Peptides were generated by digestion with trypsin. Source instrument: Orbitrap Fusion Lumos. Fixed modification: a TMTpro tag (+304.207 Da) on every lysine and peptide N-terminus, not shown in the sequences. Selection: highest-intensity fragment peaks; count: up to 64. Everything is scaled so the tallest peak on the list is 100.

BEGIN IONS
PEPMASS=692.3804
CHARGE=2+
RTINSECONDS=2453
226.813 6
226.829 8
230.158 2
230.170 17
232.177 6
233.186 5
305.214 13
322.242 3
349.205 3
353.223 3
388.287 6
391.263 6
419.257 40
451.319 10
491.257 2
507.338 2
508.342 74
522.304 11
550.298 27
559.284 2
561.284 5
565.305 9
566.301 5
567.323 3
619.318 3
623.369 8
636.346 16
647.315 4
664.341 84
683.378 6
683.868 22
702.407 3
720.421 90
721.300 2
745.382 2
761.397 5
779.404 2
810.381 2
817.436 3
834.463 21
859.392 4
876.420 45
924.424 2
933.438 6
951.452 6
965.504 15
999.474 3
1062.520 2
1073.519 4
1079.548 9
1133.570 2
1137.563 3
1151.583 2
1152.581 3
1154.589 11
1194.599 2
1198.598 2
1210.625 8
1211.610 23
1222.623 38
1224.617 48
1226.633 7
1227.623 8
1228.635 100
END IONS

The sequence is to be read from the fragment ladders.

Precursor m/z 692.3804, charge 2+, neutral mass 1382.746 Da.

y series | from C-terminus | start H2O + H+ (19.018):
y1 451.319: +432.301 = K(+304.21)
y2 508.342: +57.023 = G
y3 623.369: +115.027 = D
y4 720.421: +97.052 = P
y5 834.463: +114.042 = N
y6 965.504: +131.041 = M
From: last y ion; to: whole peptide (MH+); difference: 418.25 = N with the terminal +304.21

b series from the N-terminal end, starting value H+ (1.007):
b1 419.257: +418.250 = N with the terminal +304.21
b2 550.298: +131.041 = M
b3 664.341: +114.043 = N
b4 761.397: +97.056 = P
b5 876.420: +115.023 = D
b6 933.438: +57.018 = G
From the last b ion to the whole peptide (MH+ - H2O): 432.30 = K(+304.21)

Match: NMNPDGK, calculated mass 1382.747 Da.

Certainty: secure, 99%
Matched peaks:
  305.214 whole tag
  391.263 a1
  419.257 b1
  451.319 y1
  508.342 y2
  522.304 a2
  550.298 b2
  623.369 y3
  636.346 a3
  647.315 b3-NH3
  664.341 b3
  683.378 prec-H2O 2+
  683.868 prec-NH3 2+
  702.407 y4-H2O
  720.421 y4
  761.397 b4
  817.436 y5-NH3
  834.463 y5
  859.392 b5-NH3
  876.420 b5
  933.438 b6
  965.504 y6